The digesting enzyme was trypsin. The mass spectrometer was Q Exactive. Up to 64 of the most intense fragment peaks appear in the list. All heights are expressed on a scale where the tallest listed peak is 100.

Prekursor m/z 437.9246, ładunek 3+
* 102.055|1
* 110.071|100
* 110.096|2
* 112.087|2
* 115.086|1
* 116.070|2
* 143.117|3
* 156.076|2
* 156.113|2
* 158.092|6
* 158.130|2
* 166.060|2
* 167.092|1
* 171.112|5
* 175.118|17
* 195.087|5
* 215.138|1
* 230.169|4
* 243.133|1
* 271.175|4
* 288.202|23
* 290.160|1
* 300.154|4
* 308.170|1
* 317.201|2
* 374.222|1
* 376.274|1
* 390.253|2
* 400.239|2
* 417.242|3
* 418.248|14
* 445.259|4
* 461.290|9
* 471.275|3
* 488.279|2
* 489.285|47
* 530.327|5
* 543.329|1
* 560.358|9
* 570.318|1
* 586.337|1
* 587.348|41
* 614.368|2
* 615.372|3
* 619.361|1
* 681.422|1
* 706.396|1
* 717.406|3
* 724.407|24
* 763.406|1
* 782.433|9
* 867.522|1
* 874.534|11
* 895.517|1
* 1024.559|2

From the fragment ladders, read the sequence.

Since the precursor at m/z 437.9246 has charge 3+, its neutral mass is 1310.752 Da.

y series, C-terminal residue first, counted from water plus a proton (19.018):
y1 175.118: +156.100 = R
y2 288.202: +113.084 = L/I
y3 417.242: +129.040 = E
y4 530.327: +113.085 = L/I
y5 587.348: +57.021 = G
y6 724.407: +137.059 = H
How far from the last y ion to MH+? 587.35 = an unread stretch

The b-ion series, read from the N-terminus, with a start of 1.007 (one proton):
b1 317.201: +316.194 = S with the terminal +229.16
b2 418.248: +101.047 = T
b3 489.285: +71.037 = A
b ion 782.433: +293.148 = a gap consistent with H + R
b ion 895.517: +113.084 = L/I
b ion 1024.559: +129.042 = E
Delta mass, final b ion to full peptide (MH+ minus water): 269.19 = a gap consistent with L/I + R

The complement of y 724.407 lies 99.07 from b 489.285: V

Calculated mass 1310.751 Da; matched peptide [TMT6plex]-STAVHGLEIR. Telling L from I takes more than these masses.

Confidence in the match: confident
Interpreted peaks: immonium E 102.06 | immonium H 110.07 | immonium R-NH3 112.09 | int. AV-CO 143.12 | y1-NH3 158.09 | int. HG-CO 167.09 | int. AV 171.11 | y1 175.12 | int. HG 195.09 | int. LE-CO 215.14 | whole tag 230.17 | int. LE 243.13 | y2-NH3 271.18 | y2 288.20 | int. GLE 300.15 | int. AVH 308.17 | b1 317.20 | a2 390.25 | b2-H2O 400.24 | y3 417.24 | b2 418.25 | a3 461.29 | b3-H2O 471.28 | b3 489.29 | y4 530.33 | y5-NH3 570.32 | y5 587.35 | y6-H2O 706.40 | y6 724.41 | b6 782.43 | a7 867.52 | b7 895.52 | b8 1024.56